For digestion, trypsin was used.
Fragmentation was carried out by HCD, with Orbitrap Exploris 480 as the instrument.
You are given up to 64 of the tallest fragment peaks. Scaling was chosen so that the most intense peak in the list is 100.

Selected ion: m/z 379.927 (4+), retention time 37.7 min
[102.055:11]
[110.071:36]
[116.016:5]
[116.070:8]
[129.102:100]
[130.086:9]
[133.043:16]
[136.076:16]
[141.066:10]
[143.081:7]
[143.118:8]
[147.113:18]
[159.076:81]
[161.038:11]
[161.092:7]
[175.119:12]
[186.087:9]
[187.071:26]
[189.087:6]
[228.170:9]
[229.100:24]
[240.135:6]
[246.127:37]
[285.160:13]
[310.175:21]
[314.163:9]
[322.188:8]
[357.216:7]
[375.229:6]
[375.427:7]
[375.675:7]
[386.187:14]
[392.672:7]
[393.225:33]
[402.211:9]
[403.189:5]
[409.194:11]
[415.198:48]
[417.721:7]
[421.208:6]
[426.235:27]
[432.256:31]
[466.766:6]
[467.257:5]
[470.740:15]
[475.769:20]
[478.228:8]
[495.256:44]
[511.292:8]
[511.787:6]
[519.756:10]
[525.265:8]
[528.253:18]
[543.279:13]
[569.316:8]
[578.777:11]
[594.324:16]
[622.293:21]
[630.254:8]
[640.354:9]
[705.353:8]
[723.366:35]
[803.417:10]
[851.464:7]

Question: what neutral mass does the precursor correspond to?
1515.679 Da [(m/z − 1.00728) × 4].

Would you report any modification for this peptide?
Yes, specifically carbamidomethylation on C1.

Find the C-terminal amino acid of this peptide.
Arginine, symbol R.

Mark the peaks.
immonium H = 110.071, a1 = 133.043, immonium Y = 136.076, y1 = 175.119, a2 = 246.127, y5++ = 285.160, y8+++ = 314.163, precursor-H2O++++ = 375.427, precursor-NH3++++ = 375.675, y10+++ = 386.187, y7++ = 402.211, y11+++ = 415.198, y4 = 432.256, y8++ = 470.740, y9++ = 528.253, y5 = 569.316, y10++ = 578.777, y11++ = 622.293, y6 = 640.354, y7 = 803.417

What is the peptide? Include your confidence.
C(cam)ISTDHYAHGSLR
Reliability: 0.99

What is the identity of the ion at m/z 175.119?
It is y1 at m/z 175.119: the last residue (R), charge 1+.

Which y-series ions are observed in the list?
y1, y4, y5, y6, y7, y8, y9, y10 and y11.

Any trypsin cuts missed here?
No missed sites.

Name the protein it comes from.
Putative FAD-binding dehydrogenase (BILFYP9_04463, A0A6N2XB47, Bacteroides intestinalis), residues 404 to 416 (not unique: other genes encoding it, 4).